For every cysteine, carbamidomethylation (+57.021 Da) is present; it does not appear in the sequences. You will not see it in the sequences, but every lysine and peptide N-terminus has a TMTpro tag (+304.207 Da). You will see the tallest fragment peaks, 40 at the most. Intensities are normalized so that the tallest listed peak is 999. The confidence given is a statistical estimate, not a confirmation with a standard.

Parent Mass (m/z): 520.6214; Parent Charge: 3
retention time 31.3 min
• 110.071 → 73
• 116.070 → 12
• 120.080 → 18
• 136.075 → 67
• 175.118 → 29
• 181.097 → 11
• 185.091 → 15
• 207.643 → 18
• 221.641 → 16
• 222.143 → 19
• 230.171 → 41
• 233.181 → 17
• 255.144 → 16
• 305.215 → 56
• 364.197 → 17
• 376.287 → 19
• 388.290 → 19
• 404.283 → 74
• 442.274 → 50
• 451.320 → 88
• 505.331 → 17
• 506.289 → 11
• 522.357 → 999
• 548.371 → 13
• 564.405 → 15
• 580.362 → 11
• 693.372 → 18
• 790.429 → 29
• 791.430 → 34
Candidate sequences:
* HLTDPSYGIPR (confidence 0.60)
* none of these (confidence 0.40)
Observed mass: 1558.842 Da
Marked peaks:
mz,ion
110.071,Imm-H
136.075,Imm-Y
175.118,y1
221.641,b1++
255.144,y2-NH3
305.215,intact tag
442.274,b1
693.372,b10++

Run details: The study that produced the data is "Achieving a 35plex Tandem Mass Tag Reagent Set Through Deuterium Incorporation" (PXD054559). This one is from Homo sapiens. Sample details: material: cells. Digest: trypsin. Spectra were acquired by HCD fragmentation.